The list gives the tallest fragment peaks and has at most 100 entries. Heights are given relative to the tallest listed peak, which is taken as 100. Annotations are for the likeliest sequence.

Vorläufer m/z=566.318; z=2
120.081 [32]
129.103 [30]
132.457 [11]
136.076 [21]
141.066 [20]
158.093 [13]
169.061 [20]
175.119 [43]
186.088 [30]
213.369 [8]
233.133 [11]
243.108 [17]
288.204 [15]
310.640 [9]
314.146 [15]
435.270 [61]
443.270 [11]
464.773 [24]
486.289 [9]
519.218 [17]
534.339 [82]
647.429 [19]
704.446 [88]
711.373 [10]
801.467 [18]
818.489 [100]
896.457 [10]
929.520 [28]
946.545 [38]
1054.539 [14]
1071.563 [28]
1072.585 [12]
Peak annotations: 175.119 = y1 +R | 288.204 = y2 +L | 435.270 = y3 +F | 534.339 = y4 +V | 647.429 = y5 +L | 704.446 = y6 +G | 818.489 = y7 +N | 946.545 = y8 +Q | 186.088 = b2 +AN | 314.146 = b3 +Q | 801.467 = y7-NH3 | 929.520 = y8-NH3 | 169.061 = b2-NH3 | 158.093 = a2 | 243.108 = int(NQ) | 120.081 = imm. F
Possible sequences: {"ANQNGLVFLR": "almost certain, 99%"}
Elemental formula: C50H82N16O14; Theoretical neutral mass: 1130.6196 Da; Bond coverage: 8 of 9; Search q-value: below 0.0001; Protein: Stabilin-1 (Stab1, Q8R4Y4); Protein's organism: Mus musculus; Neutral mass: 1130.621 Da

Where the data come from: The material is from Mus musculus. Cleavage enzyme: trypsin. MS instrument: Orbitrap Exploris 480 | fragmentation: HCD.